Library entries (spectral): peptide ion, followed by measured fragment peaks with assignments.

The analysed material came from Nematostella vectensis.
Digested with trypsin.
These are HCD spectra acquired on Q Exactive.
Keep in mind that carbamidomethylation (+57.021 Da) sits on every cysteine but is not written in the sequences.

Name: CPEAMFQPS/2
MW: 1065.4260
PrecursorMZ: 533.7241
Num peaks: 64
74.061 6
84.045 20 immonium E-H2O
84.082 19
86.097 28
97.722 5
101.072 19 immonium Q
102.056 4 immonium E
104.053 9 immonium M
106.050 6 y1
110.072 6
116.071 3
120.073 2
120.081 52 immonium F
129.103 15
130.067 4
130.087 6
133.044 3 a1
136.076 10
143.118 3
147.113 6
159.092 7
165.103 3
170.061 2
181.097 5
185.093 4 y2-H2O
187.145 47
199.108 3
203.103 100 y2
203.118 3
209.093 4
215.139 17
217.134 2
227.103 5
227.176 4
237.124 3
241.066 2
248.162 6
258.091 4 b2
263.140 38
276.135 5
298.140 7 int PEA
302.154 3
346.178 5
364.187 3
384.154 2
387.135 13 b3
429.181 4 int PEAM
430.177 4 a4
441.145 2
458.172 17 b4
513.216 6
516.281 5
521.211 2
561.223 4
571.288 2
576.252 2 int PEAMF
589.212 22 b5
604.330 2
619.313 13
692.845 4
708.284 3 a6
717.413 2
736.282 8 b6
753.310 3
Certainty: 0.99